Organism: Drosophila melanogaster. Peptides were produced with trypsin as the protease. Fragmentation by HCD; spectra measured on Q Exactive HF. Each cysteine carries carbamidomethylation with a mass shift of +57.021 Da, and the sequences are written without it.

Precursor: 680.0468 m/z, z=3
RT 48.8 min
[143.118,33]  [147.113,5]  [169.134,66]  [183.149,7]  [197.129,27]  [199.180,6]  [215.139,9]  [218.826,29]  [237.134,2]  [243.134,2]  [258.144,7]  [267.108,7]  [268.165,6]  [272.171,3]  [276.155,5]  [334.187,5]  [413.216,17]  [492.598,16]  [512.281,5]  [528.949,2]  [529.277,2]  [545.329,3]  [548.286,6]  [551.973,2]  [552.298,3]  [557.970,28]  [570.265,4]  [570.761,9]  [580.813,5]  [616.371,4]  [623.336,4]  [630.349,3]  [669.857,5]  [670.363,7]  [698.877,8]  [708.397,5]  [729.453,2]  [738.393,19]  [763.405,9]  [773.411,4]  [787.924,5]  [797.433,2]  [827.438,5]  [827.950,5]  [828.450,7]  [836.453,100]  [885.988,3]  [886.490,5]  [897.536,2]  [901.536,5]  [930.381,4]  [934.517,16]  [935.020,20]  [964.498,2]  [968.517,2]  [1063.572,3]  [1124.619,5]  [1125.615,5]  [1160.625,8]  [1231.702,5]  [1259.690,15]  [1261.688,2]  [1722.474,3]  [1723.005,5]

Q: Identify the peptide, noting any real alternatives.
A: GIPVPVHVDRPYPVVHEK (99%)

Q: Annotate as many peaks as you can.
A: 147.11 [y1] | 276.16 [y2] | 413.22 [y3] | 512.28 [y4] | 708.40 [y6] | 968.52 [y8] | 1124.62 [y9] | 669.86 [y11++] | 738.39 [y12++] | 787.92 [y13++] | 836.45 [y14++] | 885.99 [y15++] | 934.52 [y16++] | 268.17 [b3] | 258.14 [y2-H2O] | 827.44 [y14-H2O++] | 827.95 [y14-NH3++] | 143.12 [a2] | 334.19 [PVH internal] | 670.36 [y11++ isotope] | 828.45 [y14-NH3++ isotope] | 886.49 [y15++ isotope] | 935.02 [y16++ isotope] | 1125.62 [y9 isotope]